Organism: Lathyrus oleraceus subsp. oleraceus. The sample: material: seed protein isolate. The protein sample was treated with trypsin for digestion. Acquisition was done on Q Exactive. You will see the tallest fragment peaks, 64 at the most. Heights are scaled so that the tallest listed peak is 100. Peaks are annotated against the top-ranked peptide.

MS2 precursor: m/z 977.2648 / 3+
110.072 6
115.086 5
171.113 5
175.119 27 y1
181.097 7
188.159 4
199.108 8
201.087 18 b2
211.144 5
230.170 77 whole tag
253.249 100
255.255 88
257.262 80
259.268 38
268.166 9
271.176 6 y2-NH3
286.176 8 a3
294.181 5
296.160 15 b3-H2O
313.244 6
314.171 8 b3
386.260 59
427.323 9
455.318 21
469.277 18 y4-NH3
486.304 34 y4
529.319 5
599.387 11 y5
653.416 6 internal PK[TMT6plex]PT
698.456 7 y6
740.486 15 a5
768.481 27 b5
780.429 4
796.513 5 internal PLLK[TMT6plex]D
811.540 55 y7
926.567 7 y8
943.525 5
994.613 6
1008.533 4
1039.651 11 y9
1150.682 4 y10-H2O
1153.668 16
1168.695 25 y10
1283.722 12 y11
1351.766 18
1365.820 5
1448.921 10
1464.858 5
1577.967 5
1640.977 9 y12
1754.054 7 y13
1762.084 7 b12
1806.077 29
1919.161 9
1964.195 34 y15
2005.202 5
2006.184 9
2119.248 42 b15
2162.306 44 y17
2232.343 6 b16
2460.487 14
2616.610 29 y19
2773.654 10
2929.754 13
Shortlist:
1. [Acetyl]-ASLPK[TMT6plex]PTPLLK[TMT6plex]DELDIVIPTIR 0.99
Error: +1.9 ppm; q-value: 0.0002; From protein: Probable UDP-arabinopyranose mutase 1 (UPTG, O04300); Protein positions: 2-23; Organism: Pisum sativum; Order taken from the database: A1-S2, P4-K5, P6-T7, P8-L9, P19-I21